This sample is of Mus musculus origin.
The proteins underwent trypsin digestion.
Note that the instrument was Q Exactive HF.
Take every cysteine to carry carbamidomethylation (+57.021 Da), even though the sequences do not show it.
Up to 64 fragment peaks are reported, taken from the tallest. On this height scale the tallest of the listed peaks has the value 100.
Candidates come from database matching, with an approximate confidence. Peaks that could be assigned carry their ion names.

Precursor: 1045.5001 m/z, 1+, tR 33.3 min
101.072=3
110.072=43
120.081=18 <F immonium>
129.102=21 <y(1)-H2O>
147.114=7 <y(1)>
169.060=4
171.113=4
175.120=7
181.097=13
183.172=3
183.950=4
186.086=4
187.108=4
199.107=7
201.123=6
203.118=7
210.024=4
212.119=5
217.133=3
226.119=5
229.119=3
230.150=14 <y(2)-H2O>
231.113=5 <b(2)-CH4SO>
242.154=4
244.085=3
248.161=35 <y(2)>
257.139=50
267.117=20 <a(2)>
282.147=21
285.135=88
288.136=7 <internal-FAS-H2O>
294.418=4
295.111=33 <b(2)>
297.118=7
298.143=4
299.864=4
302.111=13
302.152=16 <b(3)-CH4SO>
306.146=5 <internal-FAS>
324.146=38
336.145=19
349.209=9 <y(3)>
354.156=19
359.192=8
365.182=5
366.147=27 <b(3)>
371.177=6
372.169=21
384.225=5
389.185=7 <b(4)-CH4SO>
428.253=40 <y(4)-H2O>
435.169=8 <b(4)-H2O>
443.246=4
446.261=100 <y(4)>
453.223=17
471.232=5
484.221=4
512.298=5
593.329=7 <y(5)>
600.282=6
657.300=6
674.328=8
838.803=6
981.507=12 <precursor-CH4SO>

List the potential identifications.
1. M(+15.99)FASFPTTK - 0.99